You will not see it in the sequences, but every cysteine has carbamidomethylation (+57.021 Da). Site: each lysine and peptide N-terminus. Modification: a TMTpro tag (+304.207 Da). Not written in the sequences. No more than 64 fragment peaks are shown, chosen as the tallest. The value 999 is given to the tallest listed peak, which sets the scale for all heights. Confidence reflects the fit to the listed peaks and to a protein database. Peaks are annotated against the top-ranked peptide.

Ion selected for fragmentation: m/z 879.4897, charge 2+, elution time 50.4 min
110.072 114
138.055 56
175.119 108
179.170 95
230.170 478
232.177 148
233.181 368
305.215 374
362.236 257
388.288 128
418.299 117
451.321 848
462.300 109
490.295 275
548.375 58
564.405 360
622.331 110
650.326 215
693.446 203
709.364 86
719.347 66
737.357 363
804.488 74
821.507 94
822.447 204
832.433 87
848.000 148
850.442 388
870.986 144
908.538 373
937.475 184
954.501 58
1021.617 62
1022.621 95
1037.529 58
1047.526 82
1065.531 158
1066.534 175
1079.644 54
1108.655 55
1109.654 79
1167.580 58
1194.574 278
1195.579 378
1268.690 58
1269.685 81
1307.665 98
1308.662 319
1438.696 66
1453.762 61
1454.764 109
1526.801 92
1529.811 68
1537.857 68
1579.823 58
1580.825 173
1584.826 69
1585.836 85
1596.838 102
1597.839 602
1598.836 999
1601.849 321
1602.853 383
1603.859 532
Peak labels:
- y1, 451.321
- y2, 564.405
- y3, 693.446
- y4, 821.507
- y5, 908.538
- y6, 1021.617
- y7, 1108.655
- y8, 1268.690
- b1, 362.236
- b2, 490.295
- b3, 650.326
- b4, 737.357
- b5, 850.442
- b6, 937.475
- b7, 1065.531
- b8, 1194.574
- b9, 1307.665
- b4-H2O, 719.347
- b5-H2O, 832.433
- b7-H2O, 1047.526
- a2, 462.300
- a3, 622.331
- a4, 709.364
- a5, 822.447
- intact tag, 305.215
- b7 isotope, 1066.534
- b8 isotope, 1195.579
- y8 isotope, 1269.685
Call: GQCSISQELK, probability 99%
Modifications: only the fixed ones
Monoisotopic mass: 1756.9639 Da
Error: +0.6 ppm
Explained intensity: 48%
Species: Homo sapiens
Observed mass: 1756.965 Da
Residues the ladder does not order: none

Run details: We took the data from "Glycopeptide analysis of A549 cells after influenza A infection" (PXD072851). Cells lysed in strong lysis buffer, trypsin digestion, TMT labelling, glycopeptide enrichment with phenylboronic acid beads (glyco proteome), off-line pre-fractionation, nano-LC-MS/MS on Orbitrap (Q Exactive Plus / Exploris 480). Conditions of this sample: organism: Homo sapiens; influenza A virus; strain: A549; material: cells; fraction: F14. Enzymatic digestion was performed using trypsin. The experiment used HCD for fragmentation.